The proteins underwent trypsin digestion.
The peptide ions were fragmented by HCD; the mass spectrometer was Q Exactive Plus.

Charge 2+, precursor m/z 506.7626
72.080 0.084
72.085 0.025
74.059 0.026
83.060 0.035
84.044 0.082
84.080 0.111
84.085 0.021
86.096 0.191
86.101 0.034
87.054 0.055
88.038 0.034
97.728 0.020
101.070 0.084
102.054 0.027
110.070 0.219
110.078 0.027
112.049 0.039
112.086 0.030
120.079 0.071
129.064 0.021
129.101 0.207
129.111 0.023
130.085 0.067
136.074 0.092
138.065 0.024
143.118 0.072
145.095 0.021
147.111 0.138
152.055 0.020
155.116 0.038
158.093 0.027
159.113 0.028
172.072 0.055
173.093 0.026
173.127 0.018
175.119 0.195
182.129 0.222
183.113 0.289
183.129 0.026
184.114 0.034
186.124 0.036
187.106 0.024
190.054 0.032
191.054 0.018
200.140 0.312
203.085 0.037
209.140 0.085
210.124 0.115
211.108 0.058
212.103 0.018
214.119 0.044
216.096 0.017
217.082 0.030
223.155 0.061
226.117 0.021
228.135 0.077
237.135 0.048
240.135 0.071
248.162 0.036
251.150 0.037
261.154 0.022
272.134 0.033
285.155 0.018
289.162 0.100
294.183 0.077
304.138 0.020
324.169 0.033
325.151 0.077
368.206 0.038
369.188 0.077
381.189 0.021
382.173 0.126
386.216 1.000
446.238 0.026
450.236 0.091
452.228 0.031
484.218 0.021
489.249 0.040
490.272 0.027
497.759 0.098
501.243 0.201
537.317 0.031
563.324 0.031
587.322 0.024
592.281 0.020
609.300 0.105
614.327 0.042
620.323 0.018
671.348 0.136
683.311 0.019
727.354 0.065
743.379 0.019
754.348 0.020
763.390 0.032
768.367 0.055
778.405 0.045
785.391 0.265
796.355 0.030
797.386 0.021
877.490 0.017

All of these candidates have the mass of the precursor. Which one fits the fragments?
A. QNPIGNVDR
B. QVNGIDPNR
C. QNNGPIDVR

Answer: B

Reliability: near certain
Annotated peaks: 175.119 = y_1 | 289.162 = y_2 | 386.216 = y_3 | 501.243 = y_4 | 614.327 = y_5 | 671.348 = y_6 | 785.391 = y_7 | 228.135 = b_2 | 158.093 = y_1-NH3 | 272.134 = y_2-NH3 | 368.206 = y_3-H2O | 369.188 = y_3-NH3 | 484.218 = y_4-NH3 | 768.367 = y_7-NH3 | 210.124 = b_2-H2O | 211.108 = b_2-NH3 | 324.169 = b_3-H2O | 325.151 = b_3-NH3 | 381.189 = b_4-H2O | 382.173 = b_4-NH3 | 609.300 = b_6-H2O | 101.070 = a_1 | 200.140 = a_2 | 497.759 = precursor-H2O 2+ | 172.072 = internal NG | 186.124 = internal VN-CO | 212.103 = internal PN | 214.119 = internal VN | 285.155 = internal NGI | 72.080 = immonium V | 84.044 = immonium Q-NH3 | 86.096 = immonium L/I | 87.054 = immonium N | 88.038 = immonium D | 112.086 = immonium R-NH3